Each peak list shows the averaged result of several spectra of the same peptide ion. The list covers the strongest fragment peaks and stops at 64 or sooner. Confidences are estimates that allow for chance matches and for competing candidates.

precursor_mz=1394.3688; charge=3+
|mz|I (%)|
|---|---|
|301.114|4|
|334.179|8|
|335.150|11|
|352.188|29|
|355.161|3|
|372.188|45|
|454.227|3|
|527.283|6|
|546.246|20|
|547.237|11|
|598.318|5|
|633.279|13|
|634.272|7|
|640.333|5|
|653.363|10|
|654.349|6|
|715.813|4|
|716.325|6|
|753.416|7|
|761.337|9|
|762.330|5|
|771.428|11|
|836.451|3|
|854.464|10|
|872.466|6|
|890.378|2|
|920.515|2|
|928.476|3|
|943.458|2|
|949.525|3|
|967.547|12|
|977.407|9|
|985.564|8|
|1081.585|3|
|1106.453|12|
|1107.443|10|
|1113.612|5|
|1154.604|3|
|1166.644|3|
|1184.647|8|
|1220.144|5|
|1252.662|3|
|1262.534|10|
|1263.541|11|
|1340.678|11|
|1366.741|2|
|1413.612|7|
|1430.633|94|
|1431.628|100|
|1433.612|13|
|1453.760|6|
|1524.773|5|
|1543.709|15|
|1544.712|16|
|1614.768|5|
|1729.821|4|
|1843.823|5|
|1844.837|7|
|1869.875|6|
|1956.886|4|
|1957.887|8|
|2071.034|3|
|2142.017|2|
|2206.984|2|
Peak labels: 335.150 y2 +C[Carbamidomethyl]R | 546.246 y4 +PN | 633.279 y5 +S | 761.337 y6 +Q | 890.378 y7 +E | 977.407 y8 +S | 1106.453 y9 +E | 1262.534 y11 +GV | 1430.633 y13 +PA | 715.813 y13++ | 1543.709 y14 +L | 1614.768 y15 +A | 1729.821 y16 +N[Deamidated] | 1844.837 y17 +D | 1957.887 y18 +L | 2142.017 y20 +AL | 1220.144 y23++ +ALL | 771.428 b8 | 872.466 b9 +T | 985.564 b10 +I | 1113.612 b11 +Q | 1184.647 b12 +A | 1413.612 y13-NH3 | 654.349 b7-H2O | 753.416 b8-H2O | 854.464 b9-H2O | 967.547 b10-H2O | 1166.644 b12-H2O | 1366.741 b14-H2O | 454.227 internal-PAGVE | 634.272 y5 isotope | 716.325 y13++ isotope | 762.330 y6 isotope | 1107.443 y9 isotope | 1263.541 y11 isotope | 1431.628 y13 isotope | 1544.712 y14 isotope
Likeliest peptide: ITALGDTVTIQALSGN[Deamidated]GEALLALLDN[Deamidated]ALPAGVESEQSPNC[Carbamidomethyl]R
Confidence: almost certain
Formula: C177H294N48O66S | Theoretical neutral mass: 4180.0845 Da | Protein match: Anthranilate synthase component 1 (trpE, P00895) | Protein positions: 61-101 | Organism: Escherichia coli | Order not shown by the fragments: I1-V8, L13-E18, A19-L21, A22-L23, P29-A30, G31-V32, P38-N39, C40-R41

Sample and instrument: Species sampled: Escherichia coli. These are HCD spectra.